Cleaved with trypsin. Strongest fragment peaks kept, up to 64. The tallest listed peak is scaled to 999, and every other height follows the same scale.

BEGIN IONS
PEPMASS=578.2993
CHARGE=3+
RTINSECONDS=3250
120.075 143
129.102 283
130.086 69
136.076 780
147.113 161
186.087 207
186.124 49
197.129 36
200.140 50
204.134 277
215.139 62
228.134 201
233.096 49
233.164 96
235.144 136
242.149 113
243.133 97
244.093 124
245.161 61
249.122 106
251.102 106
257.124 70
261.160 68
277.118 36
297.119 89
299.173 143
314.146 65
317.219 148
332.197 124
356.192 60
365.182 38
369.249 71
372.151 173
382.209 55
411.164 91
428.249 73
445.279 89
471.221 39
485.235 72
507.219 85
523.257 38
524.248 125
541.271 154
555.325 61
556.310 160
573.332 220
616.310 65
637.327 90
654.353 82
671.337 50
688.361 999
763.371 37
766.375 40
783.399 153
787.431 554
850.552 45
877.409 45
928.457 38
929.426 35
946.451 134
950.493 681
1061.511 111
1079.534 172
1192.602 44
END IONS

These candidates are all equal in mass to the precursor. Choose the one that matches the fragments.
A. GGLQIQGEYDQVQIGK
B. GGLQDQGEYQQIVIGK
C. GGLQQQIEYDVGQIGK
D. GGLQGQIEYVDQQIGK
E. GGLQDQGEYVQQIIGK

Candidate D: GGLQGQIEYVDQQIGK. How many b and y ions does each candidate match? 13 for A, 6 for B, 6 for C, 15 for D and 6 for E.

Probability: 99%
Ions assigned:
129.102	y1-18
130.086	y1-17
136.076	Imm-Y
147.113	y1
186.087	internal QG
186.124	y2-18
200.140	a3
204.134	y2
215.139	internal IE-28
228.134	b3
242.149	internal LQ
243.133	internal IE
244.093	internal DQ
257.124	internal QQ
299.173	internal GLQ
314.146	internal QGQ
317.219	y3
356.192	b4
372.151	internal DQQ
428.249	y4-17
445.279	y4
471.221	internal VDQQ
485.235	internal DQQI
523.257	b6-18
524.248	b6-17
541.271	b6
556.310	y5-17
573.332	y5
637.327	b7-17
654.353	b7
671.337	y6-17
688.361	y6
766.375	b8-17
783.399	b8
787.431	y7
928.457	b9-18
929.426	b9-17
946.451	b9
950.493	y8
1079.534	y9